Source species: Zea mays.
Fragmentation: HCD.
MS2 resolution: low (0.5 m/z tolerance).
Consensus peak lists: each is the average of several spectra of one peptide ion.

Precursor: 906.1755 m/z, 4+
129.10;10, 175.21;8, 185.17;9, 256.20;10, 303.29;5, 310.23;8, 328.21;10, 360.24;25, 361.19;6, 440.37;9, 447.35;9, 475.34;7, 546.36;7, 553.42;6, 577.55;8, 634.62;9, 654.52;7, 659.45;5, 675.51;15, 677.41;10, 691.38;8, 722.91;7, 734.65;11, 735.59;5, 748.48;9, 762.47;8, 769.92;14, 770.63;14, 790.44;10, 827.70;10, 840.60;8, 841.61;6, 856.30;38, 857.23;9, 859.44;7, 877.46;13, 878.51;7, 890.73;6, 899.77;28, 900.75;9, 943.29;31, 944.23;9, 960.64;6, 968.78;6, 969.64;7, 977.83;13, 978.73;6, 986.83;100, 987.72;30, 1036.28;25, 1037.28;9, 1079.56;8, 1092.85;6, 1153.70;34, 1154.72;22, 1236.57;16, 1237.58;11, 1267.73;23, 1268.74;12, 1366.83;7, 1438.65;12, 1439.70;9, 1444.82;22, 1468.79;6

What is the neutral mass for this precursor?
Applying (m/z − 1.00728) × 4 yields 3620.673 Da.

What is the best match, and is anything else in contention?
AMPTEFAEDSPFDLVSSSGDATVNPSEWTIHRK
Reliability: 0.99

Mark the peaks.
303.29 = y2 | 440.37 = y3 | 553.42 = y4 | 654.52 = y5 | 840.60 = y6 | 969.64 = y7 | 1153.70 = y9 | 577.55 = y9^2+ | 1267.73 = y10 | 634.62 = y10^2+ | 1366.83 = y11 | 734.65 = y12^2+ | 769.92 = y13^2+ | 827.70 = y14^2+ | 856.30 = y15^2+ | 899.77 = y16^2+ | 943.29 = y17^2+ | 986.83 = y18^2+ | 1036.28 = y19^2+ | 691.38 = y19^3+ | 1092.85 = y20^2+ | 677.41 = b6 | 748.48 = b7 | 877.46 = b8 | 1079.56 = b10 | 1438.65 = b13 | 129.10 = y1-H2O | 890.73 = y16-H2O^2+ | 185.17 = b2-H2O | 659.45 = b6-H2O | 859.44 = b8-H2O | 175.21 = a2 | 878.51 = b8 iso1 | 1154.72 = y9 iso1 | 1268.74 = y10 iso1 | 1439.70 = b13 iso1